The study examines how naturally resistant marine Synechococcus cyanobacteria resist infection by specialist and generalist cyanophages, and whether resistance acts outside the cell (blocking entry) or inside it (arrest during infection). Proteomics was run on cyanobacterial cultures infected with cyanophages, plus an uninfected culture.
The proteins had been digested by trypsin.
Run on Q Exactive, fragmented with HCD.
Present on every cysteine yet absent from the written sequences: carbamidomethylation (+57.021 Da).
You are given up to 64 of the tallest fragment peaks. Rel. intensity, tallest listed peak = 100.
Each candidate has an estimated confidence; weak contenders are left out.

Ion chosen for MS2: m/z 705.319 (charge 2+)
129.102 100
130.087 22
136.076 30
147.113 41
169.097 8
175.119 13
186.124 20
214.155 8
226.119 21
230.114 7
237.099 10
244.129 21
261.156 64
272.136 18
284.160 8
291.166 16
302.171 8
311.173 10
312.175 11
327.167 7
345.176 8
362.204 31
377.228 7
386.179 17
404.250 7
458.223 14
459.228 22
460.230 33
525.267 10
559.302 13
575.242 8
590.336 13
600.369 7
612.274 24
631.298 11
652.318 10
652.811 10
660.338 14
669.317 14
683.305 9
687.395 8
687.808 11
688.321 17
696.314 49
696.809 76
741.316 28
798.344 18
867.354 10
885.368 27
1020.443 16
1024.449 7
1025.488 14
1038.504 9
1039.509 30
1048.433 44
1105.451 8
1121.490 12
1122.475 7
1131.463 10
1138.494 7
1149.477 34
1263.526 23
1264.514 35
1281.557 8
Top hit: RDNPEEGSYTNK
P(correct): 99%
Formula: C57H88N18O24
Explained intensity: 62%
Backbone bonds with an ion: 9 of 11
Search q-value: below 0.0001
Neutral mass: 1408.623 Da
Assigned peaks:
* 129.102 = y1-H2O
* 130.087 = y1-NH3
* 136.076 = imm(Y)
* 147.113 = y1
* 244.129 = y2-NH3
* 261.156 = y2
* 272.136 = b2
* 345.176 = y3-NH3
* 362.204 = y3
* 386.179 = b3
* 525.267 = y4
* 575.242 = b10^2
* 612.274 = b5
* 669.317 = y6
* 696.314 = parent-H2O^2
* 696.809 = parent-NH3^2
* 741.316 = b6
* 798.344 = b7
* 867.354 = b8-H2O
* 885.368 = b8
* 1020.443 = a9
* 1048.433 = b9
* 1121.490 = a10
* 1131.463 = b10-H2O
* 1138.494 = y10
* 1149.477 = b10
* 1263.526 = b11